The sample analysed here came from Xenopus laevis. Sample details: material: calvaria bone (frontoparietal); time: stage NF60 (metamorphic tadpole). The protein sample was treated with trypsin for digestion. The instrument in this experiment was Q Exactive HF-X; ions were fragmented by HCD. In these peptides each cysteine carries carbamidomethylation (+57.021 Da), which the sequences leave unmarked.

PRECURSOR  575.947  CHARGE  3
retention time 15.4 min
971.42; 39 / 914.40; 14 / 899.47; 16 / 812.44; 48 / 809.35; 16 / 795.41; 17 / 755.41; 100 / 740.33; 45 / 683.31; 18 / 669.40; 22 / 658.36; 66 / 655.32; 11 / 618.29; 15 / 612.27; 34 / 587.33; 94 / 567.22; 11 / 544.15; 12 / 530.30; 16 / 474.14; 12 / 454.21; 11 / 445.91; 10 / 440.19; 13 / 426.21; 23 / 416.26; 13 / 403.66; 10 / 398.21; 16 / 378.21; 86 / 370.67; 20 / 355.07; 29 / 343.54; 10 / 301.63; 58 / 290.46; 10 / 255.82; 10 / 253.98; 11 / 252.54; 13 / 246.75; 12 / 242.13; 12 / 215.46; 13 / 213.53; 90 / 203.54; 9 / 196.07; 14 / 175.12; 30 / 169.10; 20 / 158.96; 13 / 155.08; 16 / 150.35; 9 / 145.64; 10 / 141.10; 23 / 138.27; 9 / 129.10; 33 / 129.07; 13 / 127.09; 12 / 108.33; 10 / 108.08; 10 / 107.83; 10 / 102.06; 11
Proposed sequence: RGPN(+0.98)GEAGSSGPAGNAGIR, probability 95%
PTMs: deamidation on N4 | Molecular formula: C68H112N26O27 | Monoisotopic mass: 1724.8190 Da | Bonds covered: 12 of 18 | Protein match: Collagen type I alpha 2 L homeolog isoform X1 (col1a2.L, A0A1L8FVR5) | Location: 376-394 | Species: Xenopus laevis | Observed mass: 1724.819 Da | Residues the ladder does not order: R1-N4, G5-E6, A16-I18
Identified fragments: Imm-E at 102.06; GP-CO internal at 127.09; AG internal at 129.07; PA-CO internal at 141.10; GP internal at 155.08; PA internal at 169.10; y1 at 175.12; b8^2+ at 370.67; y8^2+ at 378.21; y9-NH3^2+ at 398.21; y4 at 416.26; b4 at 426.21; y5 at 530.30; y6 at 587.33; b6 at 612.27; a7 at 655.32; y7 at 658.36; b7 at 683.31; b8 at 740.33; y8 at 755.41; y9-NH3 at 795.41; b9-H2O at 809.35; y9 at 812.44; y10 at 899.47; b10 at 914.40; b11 at 971.42